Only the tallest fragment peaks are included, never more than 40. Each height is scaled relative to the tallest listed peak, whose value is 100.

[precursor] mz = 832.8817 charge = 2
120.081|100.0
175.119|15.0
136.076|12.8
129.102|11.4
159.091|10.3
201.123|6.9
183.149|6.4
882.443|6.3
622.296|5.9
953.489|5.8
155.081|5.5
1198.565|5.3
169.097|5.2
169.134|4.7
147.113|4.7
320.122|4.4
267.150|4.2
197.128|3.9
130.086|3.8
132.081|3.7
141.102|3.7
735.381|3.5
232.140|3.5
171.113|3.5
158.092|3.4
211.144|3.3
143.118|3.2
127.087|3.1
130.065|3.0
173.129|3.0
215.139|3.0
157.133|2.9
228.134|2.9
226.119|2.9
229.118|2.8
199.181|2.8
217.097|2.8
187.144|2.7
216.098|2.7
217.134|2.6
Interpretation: GDFFGGMAFLSQMTR (high)
Mods: none
Molecular formula: C74H109N19O21S2
Calculated mass: 1663.7487 Da
Mass error: +0.1 ppm
Cleavages seen: 7 of 14
Precursor neutral mass: 1663.749 Da
Order not fixed by the main ion series: G1-F3, G5-M7, S11-T14
Ion assignments: 175.119 [y1], 622.296 [y5], 735.381 [y6], 882.443 [y7], 953.489 [y8], 1198.565 [y11], 320.122 [b3], 158.092 [y1-NH3], 173.129 [internal LS-CO], 201.123 [internal LS], 216.098 [internal SQ], 120.081 [immonium F]

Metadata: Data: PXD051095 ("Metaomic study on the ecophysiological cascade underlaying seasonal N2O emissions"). Long-term metaproteomics, resolved with metagenomes, was combined with ex situ kinetic tests to study the ecophysiology of a nitrous oxide (N2O)-emitting wastewater treatment plant community across seasons. The aim was to find the environmental and operational triggers of nitrification imbalance that lead to N2O emissions. Runs are activated sludge biomass samples collected over time. The protease here was trypsin. Spectra were recorded on Q Exactive Plus using HCD fragmentation.